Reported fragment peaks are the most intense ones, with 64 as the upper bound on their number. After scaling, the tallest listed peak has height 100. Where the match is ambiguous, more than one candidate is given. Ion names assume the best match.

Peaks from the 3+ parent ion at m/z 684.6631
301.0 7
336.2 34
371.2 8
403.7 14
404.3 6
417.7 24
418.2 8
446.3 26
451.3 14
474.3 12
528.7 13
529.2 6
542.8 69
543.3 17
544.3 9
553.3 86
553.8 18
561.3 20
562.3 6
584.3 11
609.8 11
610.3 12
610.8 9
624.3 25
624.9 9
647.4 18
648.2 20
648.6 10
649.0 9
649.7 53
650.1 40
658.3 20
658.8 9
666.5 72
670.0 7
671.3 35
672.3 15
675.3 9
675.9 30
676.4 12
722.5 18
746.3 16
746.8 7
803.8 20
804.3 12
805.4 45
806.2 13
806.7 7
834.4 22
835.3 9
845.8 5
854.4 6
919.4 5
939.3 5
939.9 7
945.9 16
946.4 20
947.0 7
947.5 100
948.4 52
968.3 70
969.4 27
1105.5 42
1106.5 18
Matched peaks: y4 = 446.3; y5 = 561.3; y6 = 676.4; y7 = 805.4; y8 = 968.3; y9 = 1105.5; y9^2 = 553.3; y10^2 = 609.8; b3 = 671.3; b3^2 = 336.2; b4 = 834.4; b4^2 = 417.7; b5 = 947.5; b5^2 = 474.3; b6^2 = 542.8; b7^2 = 624.3; b9^2 = 746.3; b10^2 = 803.8; b11^2 = 854.4; b13^2 = 939.9; y6-H2O = 658.3; a5 = 919.4; y5 13C = 562.3; b3 13C = 672.3; y7 13C = 806.2; b4 13C = 835.3; b5 13C = 948.4; y8 13C = 969.4; y9 13C = 1106.5
ID: [TMTpro]-HNDYIHYEDDTIGR
Chance of being right: 99%
Mods: a TMTpro tag on the N-terminus
Molecular formula: C83[13C]7H131N23[15N]2O30
Monoisotopic mass: 2050.9669 Da
Precursor error: +0.3 ppm
Explained intensity: 61%
Bonds covered: 10 of 13
From protein: Phytanoyl-CoA dioxygenase (KY5_6720, A0A291QJJ7)
Position in protein: 84-97
Measured neutral mass: 2050.967 Da

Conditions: The material is from Streptomyces formicae. Conditions of this sample: material: whole-cell biomass; medium: SFM agar; time: 5 days growth. Proteins were digested with trypsin. These are CID spectra acquired on Orbitrap Eclipse. Fragment masses are of low resolution, good to about 0.5 m/z.